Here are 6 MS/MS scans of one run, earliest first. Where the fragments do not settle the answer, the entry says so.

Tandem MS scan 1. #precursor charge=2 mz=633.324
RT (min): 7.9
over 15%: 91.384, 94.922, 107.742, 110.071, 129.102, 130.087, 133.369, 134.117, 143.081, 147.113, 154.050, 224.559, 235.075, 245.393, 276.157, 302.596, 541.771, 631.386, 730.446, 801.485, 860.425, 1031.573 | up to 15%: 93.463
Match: SM[Oxidation]TEAVNKIEK, probability 99%
Chemical formula: C52H92N14O20S; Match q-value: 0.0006; Measured neutral mass: 1264.633 Da
Fragment matches:
m/z 129.102: y1-H2O
m/z 1031.573: y9
m/z 235.075: b2
m/z 801.485: y7
m/z 147.113: y1
m/z 130.087: y1-NH3
m/z 730.446: y6
m/z 276.157: y2

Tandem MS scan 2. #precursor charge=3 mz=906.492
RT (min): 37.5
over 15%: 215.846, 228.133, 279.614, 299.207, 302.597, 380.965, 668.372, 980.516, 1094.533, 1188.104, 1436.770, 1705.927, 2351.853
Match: AVGVQATENGGVVVITKNPNTPQQPAK, probability 60%
Measured neutral mass: 2716.454 Da
Fragment matches:
m/z 228.133: b3
m/z 980.516: y9
m/z 1436.770: y13
m/z 668.372: y6

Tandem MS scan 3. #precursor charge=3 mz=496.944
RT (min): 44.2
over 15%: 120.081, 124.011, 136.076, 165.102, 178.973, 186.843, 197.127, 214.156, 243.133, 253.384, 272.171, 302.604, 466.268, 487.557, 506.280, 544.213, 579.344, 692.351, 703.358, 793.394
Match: QILELVTGEPHPR, probability 90%
Chemical formula: C66H109N19O20; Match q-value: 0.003; Measured neutral mass: 1487.810 Da
Fragment matches:
m/z 506.280: y4
m/z 793.394: y7
m/z 214.156: a2
m/z 692.351: y6
m/z 466.268: b4-H2O
m/z 243.133: int. LE
m/z 579.344: b5-H2O
m/z 272.171: y2

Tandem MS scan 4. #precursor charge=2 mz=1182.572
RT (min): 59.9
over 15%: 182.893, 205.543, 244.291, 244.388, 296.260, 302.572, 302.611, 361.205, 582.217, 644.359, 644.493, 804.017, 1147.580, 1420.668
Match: ILSGEEDSLGDTSTLSDPSVVDK, probability 60%
Measured neutral mass: 2363.129 Da
Fragment matches:
m/z 644.359: y6
m/z 1420.668: y14
m/z 1147.580: y11
m/z 361.205: y3

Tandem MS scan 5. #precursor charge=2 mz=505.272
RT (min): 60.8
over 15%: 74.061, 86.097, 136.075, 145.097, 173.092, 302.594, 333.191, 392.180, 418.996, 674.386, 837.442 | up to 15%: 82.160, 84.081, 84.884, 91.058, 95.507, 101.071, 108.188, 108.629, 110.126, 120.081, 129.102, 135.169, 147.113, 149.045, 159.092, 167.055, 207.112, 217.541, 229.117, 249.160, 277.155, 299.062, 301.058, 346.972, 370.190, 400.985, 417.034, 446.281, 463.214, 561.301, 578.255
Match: TAYLDIWK, probability 99%
Chemical formula: C49H72N10O13; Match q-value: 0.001; Measured neutral mass: 1008.529 Da
Fragment matches:
m/z 145.097: a2
m/z 136.075: immonium Y
m/z 333.191: y2
m/z 173.092: b2
m/z 392.180: int. YLD
m/z 86.097: immonium L/I
m/z 74.061: a1
m/z 837.442: y6
m/z 674.386: y5
m/z 561.301: y4
m/z 159.092: immonium W
m/z 249.160: int. YL-CO
m/z 147.113: y1
m/z 129.102: y1-H2O
m/z 277.155: int. YL
m/z 229.117: int. LD
m/z 463.214: int. AYLD
m/z 84.081: immonium K-NH3

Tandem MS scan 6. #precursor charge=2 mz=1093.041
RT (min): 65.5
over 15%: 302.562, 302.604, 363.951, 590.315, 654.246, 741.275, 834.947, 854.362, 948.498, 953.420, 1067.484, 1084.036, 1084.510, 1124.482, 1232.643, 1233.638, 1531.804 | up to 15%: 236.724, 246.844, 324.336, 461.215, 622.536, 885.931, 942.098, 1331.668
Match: [Acetyl]-SGTNDHSLVNGIGSTISQVEK, probability 90%
Chemical formula: C90H149N27O36; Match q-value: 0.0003; Measured neutral mass: 2184.067 Da
Fragment matches:
m/z 741.275: b7
m/z 590.315: y5
m/z 1233.638: y12 M+1
m/z 953.420: b9
m/z 1232.643: y12
m/z 854.362: b8
m/z 1084.510: p-NH3^2+
m/z 654.246: b6
m/z 1531.804: y15
m/z 1084.036: p-H2O^2+
m/z 948.498: y9
m/z 1067.484: b10
m/z 1124.482: b11
m/z 834.947: y16^2+

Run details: Sample species: Aspergillus brasiliensis CBS 101740. Experimental condition: strain: CBS 101740; material: conidia; treatment: untreated control; dose: 0 J/cm2. The digestion used trypsin. Instrument = Q Exactive HF.